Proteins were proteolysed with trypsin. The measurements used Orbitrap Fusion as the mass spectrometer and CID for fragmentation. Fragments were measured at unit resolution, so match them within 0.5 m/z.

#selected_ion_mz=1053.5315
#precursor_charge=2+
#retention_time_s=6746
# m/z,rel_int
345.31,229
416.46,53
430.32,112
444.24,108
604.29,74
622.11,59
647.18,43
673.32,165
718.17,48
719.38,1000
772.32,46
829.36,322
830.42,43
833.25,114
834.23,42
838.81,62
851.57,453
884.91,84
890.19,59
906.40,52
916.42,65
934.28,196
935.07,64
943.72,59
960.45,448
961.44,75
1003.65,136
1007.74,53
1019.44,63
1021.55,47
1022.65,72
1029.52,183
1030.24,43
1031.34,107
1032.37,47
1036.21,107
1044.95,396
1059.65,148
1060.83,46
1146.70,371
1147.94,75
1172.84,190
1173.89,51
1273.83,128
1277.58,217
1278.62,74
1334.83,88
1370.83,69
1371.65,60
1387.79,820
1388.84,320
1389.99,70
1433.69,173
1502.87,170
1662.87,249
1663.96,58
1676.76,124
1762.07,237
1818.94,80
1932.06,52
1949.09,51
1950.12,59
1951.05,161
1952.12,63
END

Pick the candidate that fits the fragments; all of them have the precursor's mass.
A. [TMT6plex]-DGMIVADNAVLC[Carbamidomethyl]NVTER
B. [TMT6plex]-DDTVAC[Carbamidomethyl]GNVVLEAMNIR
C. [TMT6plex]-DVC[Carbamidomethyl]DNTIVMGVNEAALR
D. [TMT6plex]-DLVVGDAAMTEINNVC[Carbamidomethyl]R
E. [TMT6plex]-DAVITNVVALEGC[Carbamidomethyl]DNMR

C - [TMT6plex]-DVC[Carbamidomethyl]DNTIVMGVNEAALR. Looking at matched b and y ions, we get 3 for A, 7 for B, 25 for C, 5 for D and 4 for E.

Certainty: 99%
Matched peaks: b4 719.38, y13 1387.79, y9 960.45, prec-H2O 2+ 1044.95, b8 1146.70, y8 829.36, y13 M+1 1388.84, y15 1662.87, y16 1762.07, b1 345.31, b9 1277.58, b6 934.28, y11 1172.84, b7-H2O 1029.52, b11 1433.69, y14 1502.87, y6 673.32, y10 1059.65, y12 1273.83, b13 1676.76, b5 833.25, y4 430.32, b2 444.24, b10 1334.83, b15 1818.94, y9 M+1 961.44, b3 604.29, b9 M+1 1278.62, y13-NH3 1370.83, b6-H2O 916.42, a7 1019.44, y13-NH3 M+1 1371.65, y15 M+1 1663.96, a2 416.46, b16 1932.06, a6 906.40, y11 M+1 1173.89, y7 772.32, y10 M+1 1060.83, y8 M+1 830.42, b5 M+1 834.23